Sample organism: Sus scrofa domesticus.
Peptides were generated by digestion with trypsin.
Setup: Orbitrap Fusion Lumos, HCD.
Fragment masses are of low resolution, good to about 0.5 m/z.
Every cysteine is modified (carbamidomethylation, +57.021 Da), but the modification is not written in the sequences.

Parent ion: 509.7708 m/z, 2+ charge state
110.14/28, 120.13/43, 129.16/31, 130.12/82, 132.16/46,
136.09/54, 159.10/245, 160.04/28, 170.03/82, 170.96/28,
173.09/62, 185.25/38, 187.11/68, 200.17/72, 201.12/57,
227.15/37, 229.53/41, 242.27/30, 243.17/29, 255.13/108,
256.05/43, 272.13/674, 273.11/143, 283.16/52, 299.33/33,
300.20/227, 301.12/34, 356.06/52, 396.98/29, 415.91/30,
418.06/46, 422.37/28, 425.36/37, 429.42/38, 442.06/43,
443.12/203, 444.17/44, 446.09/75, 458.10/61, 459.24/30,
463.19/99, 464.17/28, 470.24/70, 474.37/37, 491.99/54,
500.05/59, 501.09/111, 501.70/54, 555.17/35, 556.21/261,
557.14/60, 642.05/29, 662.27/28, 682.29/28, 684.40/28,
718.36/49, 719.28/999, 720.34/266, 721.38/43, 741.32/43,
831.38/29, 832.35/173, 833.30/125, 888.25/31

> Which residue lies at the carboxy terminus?
R, arginine.

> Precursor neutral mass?
Applying (m/z − 1.00728) × 2 yields 1017.527 Da.

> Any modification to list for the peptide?
Yes, modified as follows: a heavy SILAC label on R8.

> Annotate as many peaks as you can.
356.06 y3
443.12 y4
556.21 y5
719.28 y6
832.35 y7
300.20 b2
463.19 b3
720.34 b6
272.13 a2
136.09 Y immonium
444.17 y4 iso1
464.17 b3 iso1
557.14 y5 iso1
721.38 b6 iso1

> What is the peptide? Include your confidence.
WLYLSGNR(+10)
Reliability: 99%

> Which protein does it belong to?
Chondroadherin-like protein (CHADL, A0A287B8C4), residues 545 to 552; the same sequence is also encoded elsewhere (other genes: 1).

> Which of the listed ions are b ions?
b2, b3 and b6.

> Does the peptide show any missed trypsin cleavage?
The peptide contains none.